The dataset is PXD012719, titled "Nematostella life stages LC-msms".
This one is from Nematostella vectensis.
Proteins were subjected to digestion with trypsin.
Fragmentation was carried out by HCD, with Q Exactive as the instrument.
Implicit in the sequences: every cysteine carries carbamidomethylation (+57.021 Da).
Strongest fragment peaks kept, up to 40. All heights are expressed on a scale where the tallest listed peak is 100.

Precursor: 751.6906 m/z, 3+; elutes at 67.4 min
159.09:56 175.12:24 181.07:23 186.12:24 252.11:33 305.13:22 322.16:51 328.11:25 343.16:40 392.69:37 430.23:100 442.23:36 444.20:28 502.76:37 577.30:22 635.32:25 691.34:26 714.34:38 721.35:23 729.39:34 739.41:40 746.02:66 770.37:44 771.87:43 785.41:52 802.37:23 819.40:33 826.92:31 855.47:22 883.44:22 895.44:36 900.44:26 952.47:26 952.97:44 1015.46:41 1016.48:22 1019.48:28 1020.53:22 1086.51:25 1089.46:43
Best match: WYNHIVSYGEGKQNFPGEK (probable)
Modifications: none
Elemental formula: C104H145N27O30
Theoretical neutral mass: 2252.0651 Da
Precursor mass error: -6.7 ppm
Bonds covered: 10 of 18
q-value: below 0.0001
Protein: Elongation factor 1 beta central acidic region eukaryote domain-containing protein (NEMVEDRAFT_v1g173281, A7SQR0)
Taxon: Nematostella vectensis
Order not fixed by the main ion series: W1-Y2, V6-S7, Y8-E10, G11-K12, P16-K19
Fragment annotation:
430.23  y4
577.30  y5
691.34  y6
819.40  y7
502.76  y9++
770.37  y14++
826.92  y15++
895.44  y16++
952.47  y17++
635.32  y17+++
714.34  b5
900.44  b7
802.37  y7-NH3
322.16  a2
746.02  precursor-NH3+++
186.12  int(GK)
252.11  int(NH)
159.09  imm. W
952.97  y17++ isotope